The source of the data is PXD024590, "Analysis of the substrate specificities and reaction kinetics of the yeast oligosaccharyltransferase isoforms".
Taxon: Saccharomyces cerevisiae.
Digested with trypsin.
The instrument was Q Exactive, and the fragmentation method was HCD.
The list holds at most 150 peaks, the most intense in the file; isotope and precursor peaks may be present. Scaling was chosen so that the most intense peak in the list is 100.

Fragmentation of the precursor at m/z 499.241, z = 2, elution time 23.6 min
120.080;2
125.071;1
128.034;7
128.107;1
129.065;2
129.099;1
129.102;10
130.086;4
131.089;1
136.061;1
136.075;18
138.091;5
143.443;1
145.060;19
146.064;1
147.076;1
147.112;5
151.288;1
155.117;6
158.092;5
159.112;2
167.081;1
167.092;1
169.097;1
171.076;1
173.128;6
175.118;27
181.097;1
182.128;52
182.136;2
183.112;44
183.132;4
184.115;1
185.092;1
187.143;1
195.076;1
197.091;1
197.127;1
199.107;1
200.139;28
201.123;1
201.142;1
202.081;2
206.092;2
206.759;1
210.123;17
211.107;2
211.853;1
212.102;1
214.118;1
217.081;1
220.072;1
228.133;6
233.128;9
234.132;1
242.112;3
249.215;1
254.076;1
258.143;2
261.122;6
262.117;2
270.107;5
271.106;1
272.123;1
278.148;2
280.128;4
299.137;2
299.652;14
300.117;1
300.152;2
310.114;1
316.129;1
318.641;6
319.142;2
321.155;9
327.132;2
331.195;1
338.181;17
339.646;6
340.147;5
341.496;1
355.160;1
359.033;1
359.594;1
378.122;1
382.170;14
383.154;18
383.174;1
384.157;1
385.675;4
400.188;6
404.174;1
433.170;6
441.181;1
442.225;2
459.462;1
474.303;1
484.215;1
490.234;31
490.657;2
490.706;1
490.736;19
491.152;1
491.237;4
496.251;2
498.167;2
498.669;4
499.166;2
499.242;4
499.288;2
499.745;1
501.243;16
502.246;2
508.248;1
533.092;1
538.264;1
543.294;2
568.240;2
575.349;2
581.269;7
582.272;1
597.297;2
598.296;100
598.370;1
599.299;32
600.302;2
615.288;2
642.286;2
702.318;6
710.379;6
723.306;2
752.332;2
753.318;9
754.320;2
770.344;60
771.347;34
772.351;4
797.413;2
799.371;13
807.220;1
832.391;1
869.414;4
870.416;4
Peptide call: QVD[Carbamidomethyl]PYYR (confidence 90%)
PTMs: carbamidomethylation on D3; Elemental formula: C45H64N12O14; Monoisotopic mass: 996.4665 Da; Explained intensity: 64%; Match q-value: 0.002; From protein: Dolichyl-diphosphooligosaccharide--protein glycosyltransferase subunit WBP1 (WBP1, P33767); Location: 318-324; Order not shown by the fragments: none
Identified fragments:
175.118  y1
338.181  y2
501.243  y3
598.296  y4
299.652  y4^2+
770.344  y5
385.675  y5^2+
869.414  y6
228.133  b2
158.092  y1-NH3
321.155  y2-NH3
484.215  y3-NH3
581.269  y4-NH3
752.332  y5-H2O
753.318  y5-NH3
210.123  b2-H2O
211.107  b2-NH3
382.170  b3-H2O
383.154  b3-NH3
642.286  b5-H2O
200.139  a2
490.234  parent-H2O^2+
499.242  parent^2+
233.128  internal PY-CO
242.112  internal D[Carbamidomethyl]P-CO
261.122  internal PY
270.107  internal D[Carbamidomethyl]P
272.123  internal VD[Carbamidomethyl]
299.137  internal YY-CO
327.132  internal YY
433.170  internal D[Carbamidomethyl]PY
136.075  imm Y
201.142  a2 isotope
234.132  internal PY-CO isotope
300.152  y4^2+ isotope
383.174  b3-H2O isotope
384.157  b3-NH3 isotope
490.736  parent-H2O^2+ isotope
491.237  parent-H2O^2+ 2nd isotope
499.745  parent^2+ isotope
502.246  y3 isotope
582.272  y4-NH3 isotope
599.299  y4 isotope
600.302  y4 2nd isotope
754.320  y5-NH3 isotope
771.347  y5 isotope
772.351  y5 2nd isotope
870.416  y6 isotope